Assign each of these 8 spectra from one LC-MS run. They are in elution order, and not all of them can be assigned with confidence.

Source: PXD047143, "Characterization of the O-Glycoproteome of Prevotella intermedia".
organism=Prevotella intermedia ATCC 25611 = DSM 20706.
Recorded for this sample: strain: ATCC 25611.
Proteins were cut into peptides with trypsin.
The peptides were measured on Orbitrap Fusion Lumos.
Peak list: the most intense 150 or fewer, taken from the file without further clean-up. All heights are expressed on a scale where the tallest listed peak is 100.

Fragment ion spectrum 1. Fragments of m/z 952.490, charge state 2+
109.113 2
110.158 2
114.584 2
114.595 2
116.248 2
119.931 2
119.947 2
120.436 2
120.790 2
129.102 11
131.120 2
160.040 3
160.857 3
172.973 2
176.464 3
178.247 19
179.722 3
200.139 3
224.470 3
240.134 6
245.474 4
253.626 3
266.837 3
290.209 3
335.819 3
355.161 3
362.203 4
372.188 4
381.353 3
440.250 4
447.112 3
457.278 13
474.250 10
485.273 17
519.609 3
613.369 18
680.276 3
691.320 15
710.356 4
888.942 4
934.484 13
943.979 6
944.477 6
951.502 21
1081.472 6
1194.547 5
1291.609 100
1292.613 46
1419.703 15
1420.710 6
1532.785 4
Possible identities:
* KENIKPLQFDLENC[Carbamidomethyl]R (prob. 90%)
Labelled peaks: 1291.609 y10, 1292.613 y10 isotope, 613.369 b5, 485.273 b4, 691.320 y5, 1419.703 y11, 457.278 a4, 944.477 p-NH3++ isotope, 1420.710 y11 isotope, 240.134 b2-H2O, 943.979 p-NH3++, 1081.472 y8, 1194.547 y9, 372.188 b3, 710.356 y11++, 1532.785 y12, 355.161 b3-NH3

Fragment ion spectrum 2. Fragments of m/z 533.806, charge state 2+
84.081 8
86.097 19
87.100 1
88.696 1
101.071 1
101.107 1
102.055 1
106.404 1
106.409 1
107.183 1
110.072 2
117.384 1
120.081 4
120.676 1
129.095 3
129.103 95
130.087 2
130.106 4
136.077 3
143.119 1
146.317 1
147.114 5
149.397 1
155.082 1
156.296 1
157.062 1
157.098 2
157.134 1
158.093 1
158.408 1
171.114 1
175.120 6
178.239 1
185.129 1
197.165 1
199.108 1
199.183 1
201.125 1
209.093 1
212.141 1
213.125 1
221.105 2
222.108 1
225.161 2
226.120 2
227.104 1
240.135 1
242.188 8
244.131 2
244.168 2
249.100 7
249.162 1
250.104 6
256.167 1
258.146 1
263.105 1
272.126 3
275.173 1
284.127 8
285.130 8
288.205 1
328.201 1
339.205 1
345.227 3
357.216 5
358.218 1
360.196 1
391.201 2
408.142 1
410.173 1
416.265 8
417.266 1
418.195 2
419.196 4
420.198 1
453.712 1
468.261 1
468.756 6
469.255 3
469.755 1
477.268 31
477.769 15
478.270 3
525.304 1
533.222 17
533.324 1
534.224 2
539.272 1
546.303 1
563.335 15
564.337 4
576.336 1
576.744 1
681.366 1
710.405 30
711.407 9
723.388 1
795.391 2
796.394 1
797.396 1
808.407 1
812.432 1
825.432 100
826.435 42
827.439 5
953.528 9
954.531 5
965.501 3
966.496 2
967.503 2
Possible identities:
* KLDKFYPR (prob. 80%)
* LKDKFYPR (prob. 5%)
Labelled peaks for the leading candidate: 825.432 y6, 826.435 y6 isotope, 710.405 y5, 86.097 immonium L/I, 711.407 y5 isotope, 84.081 immonium K-NH3, 242.188 b2, 175.120 y1, 357.216 b3, 827.439 y6 2nd isotope, 120.081 immonium F, 136.077 immonium Y, 225.161 b2-NH3, 244.131 int(DK), 391.201 int(DKF), 358.218 b3 isotope, 87.100 immonium L/I isotope, 158.093 y1-NH3, 808.407 y6-NH3, 339.205 b3-H2O, 101.107 a1

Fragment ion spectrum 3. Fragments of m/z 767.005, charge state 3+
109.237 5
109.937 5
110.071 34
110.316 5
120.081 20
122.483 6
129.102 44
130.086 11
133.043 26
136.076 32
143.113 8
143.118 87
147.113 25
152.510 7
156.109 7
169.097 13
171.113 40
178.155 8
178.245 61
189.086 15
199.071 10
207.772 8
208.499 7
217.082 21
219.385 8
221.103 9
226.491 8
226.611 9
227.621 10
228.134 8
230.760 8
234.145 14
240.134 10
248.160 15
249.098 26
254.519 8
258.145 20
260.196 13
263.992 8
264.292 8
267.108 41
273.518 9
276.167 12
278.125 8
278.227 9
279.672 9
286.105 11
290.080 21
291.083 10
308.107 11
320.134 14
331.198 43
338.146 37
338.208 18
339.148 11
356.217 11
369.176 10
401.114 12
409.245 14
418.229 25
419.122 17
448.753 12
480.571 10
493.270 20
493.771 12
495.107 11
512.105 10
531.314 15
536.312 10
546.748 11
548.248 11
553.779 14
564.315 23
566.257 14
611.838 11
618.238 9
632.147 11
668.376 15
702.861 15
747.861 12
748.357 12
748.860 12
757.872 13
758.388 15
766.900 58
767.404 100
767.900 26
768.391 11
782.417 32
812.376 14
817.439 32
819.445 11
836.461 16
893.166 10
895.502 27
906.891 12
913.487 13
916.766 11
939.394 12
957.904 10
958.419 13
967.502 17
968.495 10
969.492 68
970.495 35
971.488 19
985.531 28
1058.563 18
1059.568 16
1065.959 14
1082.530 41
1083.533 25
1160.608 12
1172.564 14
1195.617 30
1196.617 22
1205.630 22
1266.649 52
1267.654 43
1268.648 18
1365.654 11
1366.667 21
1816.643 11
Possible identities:
* GLSEC[Carbamidomethyl]EEEC[Carbamidomethyl]FYLNHLSPSK (prob. 99%)
Labelled peaks: 143.118 a2, 129.102 y1-H2O, 331.198 y3, 171.113 b2, 110.071 immonium H, 136.076 immonium Y, 782.417 y7, 895.502 y8, 133.043 immonium C(cam), 418.229 y4, 147.113 y1, 1205.630 y10, 120.081 immonium F, 258.145 b3, 1058.563 y9, 419.122 int(EC[Carbamidomethyl]E), 1059.568 y9 isotope, 668.376 y6, 531.314 y5, 812.376 y13++, 234.145 y2, 401.114 int(EC[Carbamidomethyl]E-H2O), 748.357 y12++ isotope, 748.860 y12++ 2nd isotope, 747.861 y12++, 130.086 y1-NH3, 1365.654 y11, 369.176 b4-H2O, 240.134 b3-H2O

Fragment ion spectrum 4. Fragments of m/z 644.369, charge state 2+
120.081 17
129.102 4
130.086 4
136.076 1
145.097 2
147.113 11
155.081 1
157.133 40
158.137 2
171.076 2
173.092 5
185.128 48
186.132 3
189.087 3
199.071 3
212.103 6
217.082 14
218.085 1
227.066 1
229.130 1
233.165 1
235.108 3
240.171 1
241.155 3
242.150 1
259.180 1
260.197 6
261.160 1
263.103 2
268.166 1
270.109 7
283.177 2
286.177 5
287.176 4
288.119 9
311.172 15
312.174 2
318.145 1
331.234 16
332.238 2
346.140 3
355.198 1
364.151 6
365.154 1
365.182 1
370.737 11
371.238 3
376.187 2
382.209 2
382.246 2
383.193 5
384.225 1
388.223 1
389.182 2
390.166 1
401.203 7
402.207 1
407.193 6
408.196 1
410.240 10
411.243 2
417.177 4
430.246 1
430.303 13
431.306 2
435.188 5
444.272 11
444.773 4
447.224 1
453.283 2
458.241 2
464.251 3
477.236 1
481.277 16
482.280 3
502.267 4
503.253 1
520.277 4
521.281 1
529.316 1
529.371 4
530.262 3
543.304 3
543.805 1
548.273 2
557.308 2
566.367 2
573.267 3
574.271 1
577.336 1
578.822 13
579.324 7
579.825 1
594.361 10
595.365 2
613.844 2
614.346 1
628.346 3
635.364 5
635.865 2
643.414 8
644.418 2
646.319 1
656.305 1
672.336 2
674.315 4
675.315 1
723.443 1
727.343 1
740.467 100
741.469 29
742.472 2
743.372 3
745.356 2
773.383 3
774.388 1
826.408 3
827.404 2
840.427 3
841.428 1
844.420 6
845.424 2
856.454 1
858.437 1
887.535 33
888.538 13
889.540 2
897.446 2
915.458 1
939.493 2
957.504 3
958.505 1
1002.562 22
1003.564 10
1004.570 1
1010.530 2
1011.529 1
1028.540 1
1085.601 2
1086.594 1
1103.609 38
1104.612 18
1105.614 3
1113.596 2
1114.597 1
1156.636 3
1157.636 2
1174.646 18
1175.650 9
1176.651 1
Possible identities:
* IATDFPNVVAIK (prob. 99%)
Labelled peaks: 740.467 y7, 185.128 b2, 157.133 a2, 1103.609 y10, 887.535 y8, 741.469 y7 isotope, 1002.562 y9, 1104.612 y10 isotope, 1174.646 y11, 120.081 immonium F, 481.277 int(PNVVA), 331.234 y3, 311.172 int(PNV), 217.082 int(TD), 430.303 y4, 578.822 y11-H2O++, 888.538 y8 isotope, 147.113 y1, 370.737 y7++, 444.272 y8++, 1003.564 y9 isotope, 594.361 int(PNVVAI), 410.240 int(PNVV), 1175.650 y11 isotope, 288.119 int(ATD), 579.324 y11-H2O++ isotope, 270.109 int(ATD-H2O), 401.203 b4, 364.151 int(TDF), 212.103 int(PN), 260.197 y2, 286.177 b3, 383.193 b4-H2O, 173.092 int(AT), 435.188 int(ATDF), 635.364 p-H2O++, 529.371 y5, 520.277 a5, 444.773 y8++ isotope, 130.086 y1-NH3, 129.102 y1-H2O, 346.140 int(TDF-H2O), 1156.636 y11-H2O, 530.262 b5-H2O, 189.087 int(TD-CO), 235.108 int(DF-CO), 371.238 y7++ isotope, 840.427 b8-H2O, 199.071 int(TD-H2O), 543.304 y10-H2O++, 482.280 int(PNVVA) isotope, 957.504 b9, 186.132 b2 isotope, 1105.614 y10 2nd isotope, 635.865 p-H2O++ isotope, 595.365 int(PNVVAI) isotope, 263.103 int(DF), 458.241 int(FPNV), 742.472 y7 2nd isotope, 145.097 int(AT-CO), 431.306 y4 isotope, 1157.636 y11-H2O isotope, 1010.530 b10-H2O, 332.238 y3 isotope, 158.137 a2 isotope, 889.540 y8 2nd isotope, 1085.601 y10-H2O, 411.243 int(PNVV) isotope, 548.273 b5, 939.493 b9-H2O, 312.174 int(PNV) isotope, 384.225 int(NVVA), 1176.651 y11 2nd isotope, 543.805 y10-H2O++ isotope, 858.437 b8, 723.443 y7-NH3, 579.825 y11-H2O++ 2nd isotope, 268.166 b3-H2O, 1004.570 y9 2nd isotope, 1028.540 b10, 155.081 int(AT-H2O), 365.154 int(TDF) isotope, 958.505 b9 isotope, 1011.529 b10-H2O isotope, 218.085 int(TD) isotope, 841.428 b8-H2O isotope, 402.207 b4 isotope, 521.281 a5 isotope

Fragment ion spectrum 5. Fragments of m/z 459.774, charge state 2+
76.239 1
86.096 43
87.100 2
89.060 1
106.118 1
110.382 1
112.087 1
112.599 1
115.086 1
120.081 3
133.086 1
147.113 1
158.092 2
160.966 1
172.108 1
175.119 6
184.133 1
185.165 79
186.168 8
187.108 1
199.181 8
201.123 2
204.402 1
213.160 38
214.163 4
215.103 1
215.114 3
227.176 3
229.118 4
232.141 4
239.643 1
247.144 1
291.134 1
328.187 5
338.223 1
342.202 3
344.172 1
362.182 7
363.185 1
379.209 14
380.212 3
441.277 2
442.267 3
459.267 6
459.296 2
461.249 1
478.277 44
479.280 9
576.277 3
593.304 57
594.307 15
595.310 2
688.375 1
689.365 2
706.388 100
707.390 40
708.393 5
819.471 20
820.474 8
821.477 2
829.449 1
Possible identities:
* VLLDVFGR (prob. 99%)
Labelled peaks: 706.388 y6, 185.165 a2, 593.304 y5, 478.277 y4, 86.096 immonium L/I, 707.390 y6 isotope, 213.160 b2, 819.471 y7, 594.307 y5 isotope, 379.209 y3, 479.280 y4 isotope, 820.474 y7 isotope, 186.168 a2 isotope, 199.181 int(LL-CO), 362.182 y3-NH3, 175.119 y1, 328.187 int(LDV), 708.393 y6 2nd isotope, 229.118 int(LD), 214.163 b2 isotope, 232.141 y2, 576.277 y5-NH3, 227.176 int(LL), 342.202 int(LLD), 215.114 y2-NH3, 120.081 immonium F, 380.212 y3 isotope, 158.092 y1-NH3, 595.310 y5 2nd isotope, 689.365 y6-NH3, 87.100 immonium L/I isotope, 821.477 y7 2nd isotope, 201.123 int(LD-CO), 215.103 int(DV), 112.087 immonium R-NH3, 688.375 y6-H2O, 247.144 int(VF), 239.643 y4++, 187.108 int(DV-CO), 363.185 y3-NH3 isotope

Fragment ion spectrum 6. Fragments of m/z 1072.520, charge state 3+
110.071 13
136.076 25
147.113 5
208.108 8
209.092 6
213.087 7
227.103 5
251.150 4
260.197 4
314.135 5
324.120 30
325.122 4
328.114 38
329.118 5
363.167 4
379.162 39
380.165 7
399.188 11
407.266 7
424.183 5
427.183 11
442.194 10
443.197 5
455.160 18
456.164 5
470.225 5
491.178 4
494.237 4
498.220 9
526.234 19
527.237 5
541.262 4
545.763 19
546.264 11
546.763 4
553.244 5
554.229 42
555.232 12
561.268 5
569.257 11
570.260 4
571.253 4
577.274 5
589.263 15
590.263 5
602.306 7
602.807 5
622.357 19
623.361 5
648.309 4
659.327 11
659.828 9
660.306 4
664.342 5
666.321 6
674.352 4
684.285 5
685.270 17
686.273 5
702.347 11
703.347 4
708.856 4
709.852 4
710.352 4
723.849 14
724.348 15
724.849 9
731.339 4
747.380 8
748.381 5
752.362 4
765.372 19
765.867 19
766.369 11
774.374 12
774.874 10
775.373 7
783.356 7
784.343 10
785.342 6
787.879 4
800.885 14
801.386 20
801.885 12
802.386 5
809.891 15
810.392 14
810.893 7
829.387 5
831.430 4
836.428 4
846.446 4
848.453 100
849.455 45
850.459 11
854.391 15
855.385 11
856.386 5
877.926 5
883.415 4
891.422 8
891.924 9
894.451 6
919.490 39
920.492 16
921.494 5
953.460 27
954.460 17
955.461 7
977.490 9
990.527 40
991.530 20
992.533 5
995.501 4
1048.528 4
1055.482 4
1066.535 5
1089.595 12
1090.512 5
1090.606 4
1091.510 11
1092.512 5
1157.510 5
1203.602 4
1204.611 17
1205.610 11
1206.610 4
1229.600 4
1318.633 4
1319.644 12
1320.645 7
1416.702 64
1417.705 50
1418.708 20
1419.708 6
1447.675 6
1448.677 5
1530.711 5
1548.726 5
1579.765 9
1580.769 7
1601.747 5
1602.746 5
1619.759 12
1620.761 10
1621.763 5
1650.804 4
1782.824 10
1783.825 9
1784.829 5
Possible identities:
* QPDMVMVAVHLNETAYPDDVAAPESQFIK (prob. 95%)
Labelled peaks: 848.453 y7, 1416.702 y13, 1417.705 y13 isotope, 849.455 y7 isotope, 554.229 b5-NH3, 990.527 y9, 919.490 y8, 328.114 int(PDD), 324.120 b3-NH3, 953.460 b9-H2O, 136.076 immonium Y, 1418.708 y13 2nd isotope, 991.530 y9 isotope, 545.763 b10-H2O++, 622.357 y5, 455.160 b4-NH3, 685.270 b6-NH3, 954.460 b9-H2O isotope, 920.492 y8 isotope, 809.891 b15-H2O++, 589.263 int(PESQF), 854.391 b8-H2O, 724.348 b13-H2O++ isotope, 723.849 b13-H2O++, 810.392 b15-H2O++ isotope, 110.071 immonium H, 774.374 b14-H2O++, 1619.759 b15-NH3, 555.232 b5-NH3 isotope, 1089.595 y10, 1319.644 y12, 850.459 y7 2nd isotope, 427.183 int(PDDV), 659.327 b12-H2O++, 702.347 int(PESQFI), 569.257 int(PDDVAA), 546.264 b10-H2O++ isotope, 1091.510 b10-NH3, 442.194 int(PESQ), 1620.761 b15-NH3 isotope, 784.343 b7-NH3, 1782.824 b16-NH3, 774.874 b14-H2O++ isotope, 724.849 b13-H2O++ 2nd isotope, 498.220 int(PDDVA), 1579.765 y14, 891.924 b16-H2O++ isotope, 659.828 b12-H2O++ isotope, 1783.825 b16-NH3 isotope, 891.422 b16-H2O++, 208.108 b2-H2O, 1580.769 y14 isotope, 1320.645 y12 isotope, 810.893 b15-H2O++ 2nd isotope, 213.087 int(PD), 407.266 y3, 955.461 b9-H2O 2nd isotope, 602.306 b11-H2O++, 783.356 b7-H2O, 775.373 b14-H2O++ 2nd isotope, 1419.708 y13 3rd isotope, 1447.675 b13-NH3, 209.092 b2-NH3, 785.342 b7-NH3 isotope, 623.361 y5 isotope, 1092.512 b10-NH3 isotope, 1621.763 b15-NH3 2nd isotope, 602.807 b11-H2O++ isotope, 329.118 int(PDD) isotope, 1448.677 b13-NH3 isotope, 553.244 b5-H2O, 1784.829 b16-NH3 2nd isotope, 227.103 int(PE), 921.494 y8 2nd isotope, 686.273 b6-NH3 isotope, 314.135 int(PES), 590.263 int(PESQF) isotope, 1090.512 b10-H2O, 992.533 y9 2nd isotope, 456.164 b4-NH3 isotope, 147.113 y1, 684.285 b6-H2O, 443.197 int(PDMV), 1548.726 b14-NH3, 325.122 b3-NH3 isotope, 363.167 int(SQF), 570.260 int(PDDVAA) isotope, 546.763 b10-H2O++ 2nd isotope, 1318.633 b12-NH3, 491.178 int(YPDD), 260.197 y2, 1090.606 y10 isotope, 831.430 y7-NH3, 1650.804 y15, 494.237 int(HLNE), 571.253 b5, 251.150 int(HL), 703.347 int(PESQFI) isotope, 1203.602 b11-H2O, 708.856 y13++

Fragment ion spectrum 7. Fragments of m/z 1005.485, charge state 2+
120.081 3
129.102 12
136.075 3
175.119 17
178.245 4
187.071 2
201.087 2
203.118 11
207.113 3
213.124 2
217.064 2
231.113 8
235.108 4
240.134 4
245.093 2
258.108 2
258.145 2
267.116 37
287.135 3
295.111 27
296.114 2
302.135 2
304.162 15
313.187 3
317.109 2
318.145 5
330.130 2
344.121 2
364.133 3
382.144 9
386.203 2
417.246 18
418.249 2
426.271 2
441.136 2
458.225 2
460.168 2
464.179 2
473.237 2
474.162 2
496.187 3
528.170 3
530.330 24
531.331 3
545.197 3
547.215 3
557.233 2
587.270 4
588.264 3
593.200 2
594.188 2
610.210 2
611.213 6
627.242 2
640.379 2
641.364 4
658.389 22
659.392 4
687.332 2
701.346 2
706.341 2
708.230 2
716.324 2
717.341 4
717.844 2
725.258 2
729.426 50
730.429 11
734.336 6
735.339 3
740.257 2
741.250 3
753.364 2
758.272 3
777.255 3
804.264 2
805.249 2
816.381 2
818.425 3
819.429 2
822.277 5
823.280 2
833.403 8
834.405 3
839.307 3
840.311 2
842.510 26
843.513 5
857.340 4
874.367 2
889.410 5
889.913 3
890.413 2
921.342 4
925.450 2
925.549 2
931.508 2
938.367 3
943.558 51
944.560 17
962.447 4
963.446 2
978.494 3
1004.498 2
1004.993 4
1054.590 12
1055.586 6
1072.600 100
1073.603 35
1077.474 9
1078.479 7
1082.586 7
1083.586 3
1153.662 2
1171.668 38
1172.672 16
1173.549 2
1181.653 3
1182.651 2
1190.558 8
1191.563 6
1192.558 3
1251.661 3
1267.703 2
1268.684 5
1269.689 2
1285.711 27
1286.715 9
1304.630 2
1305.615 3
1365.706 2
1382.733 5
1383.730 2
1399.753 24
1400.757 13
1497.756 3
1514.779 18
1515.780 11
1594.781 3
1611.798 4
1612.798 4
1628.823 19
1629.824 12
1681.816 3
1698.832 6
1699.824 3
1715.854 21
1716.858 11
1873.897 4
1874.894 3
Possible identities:
* M[Oxidation]FSNDNNVETLAQLIER (prob. 50%)
* M[Oxidation]FSNDNNVETLAQIIER (prob. 50%)
Labelled peaks for the leading candidate: 1072.600 y9, 943.558 y8, 729.426 y6, 1171.668 y10, 267.116 a2, 1073.603 y9 isotope, 295.111 b2, 1285.711 y11, 842.510 y7, 1399.753 y12, 530.330 y4, 658.389 y5, 1715.854 y15, 1628.823 y14, 417.246 y3, 1514.779 y13, 175.119 y1, 944.560 y8 isotope, 1172.672 y10 isotope, 304.162 y2, 1400.757 y12 isotope, 1054.590 y9-H2O, 1629.824 y14 isotope, 1515.780 y13 isotope, 1716.858 y15 isotope, 730.429 y6 isotope, 1286.715 y11 isotope, 382.144 b3, 231.113 b2-CH4SO, 611.213 b5, 1055.586 y9-H2O isotope, 1698.832 y15-NH3, 1268.684 y11-NH3, 843.513 y7 isotope, 318.145 b3-CH4SO, 822.277 b7-NH3, 1382.733 y12-NH3, 1611.798 y14-NH3, 921.342 b8-NH3, 1612.798 y14-NH3 isotope, 659.392 y5 isotope, 235.108 int(FS), 641.364 y5-NH3, 938.367 b8, 839.307 b7, 120.081 immonium F, 1497.756 y13-NH3, 364.133 b3-H2O, 207.113 int(FS-CO), 313.187 int(LAQ), 531.331 y4 isotope, 547.215 b5-CH4SO, 1699.824 y15-NH3 isotope, 287.135 y2-NH3, 496.187 b4, 344.121 int(NDN), 317.109 int(SND), 594.188 b5-NH3, 1269.689 y11-NH3 isotope, 640.379 y5-H2O, 840.311 b7 isotope, 593.200 b5-H2O, 464.179 int(FSND), 823.280 b7-NH3 isotope, 1267.703 y11-H2O, 708.230 b6-NH3, 1383.730 y12-NH3 isotope, 1153.662 y10-H2O, 725.258 b6, 296.114 b2 isotope, 874.367 b8-CH4SO, 426.271 int(LAQL), 418.249 y3 isotope, 925.549 y8-H2O
Looks chimeric with: KEAEEFVEDIKDAASDVL, charge 2, m/z 1004.49; its peaks: 258.145 b2, 458.225 b4, 587.270 b5, 734.336 b6, 818.425 y8, 833.403 b7, 931.508 y9, 962.447 b8, 1077.474 b9, 1190.558 b10

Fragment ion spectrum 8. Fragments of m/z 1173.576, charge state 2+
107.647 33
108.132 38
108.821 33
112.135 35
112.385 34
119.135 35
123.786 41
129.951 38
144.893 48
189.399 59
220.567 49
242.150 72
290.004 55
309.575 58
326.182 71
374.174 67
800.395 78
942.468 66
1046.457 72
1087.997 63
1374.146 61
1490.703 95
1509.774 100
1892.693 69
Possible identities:
* LQSQTAGGLMSLLDMFSGGAFSK (prob. 60%)
Labelled peaks: 1490.703 y14, 800.395 y8, 242.150 b2, 1046.457 y10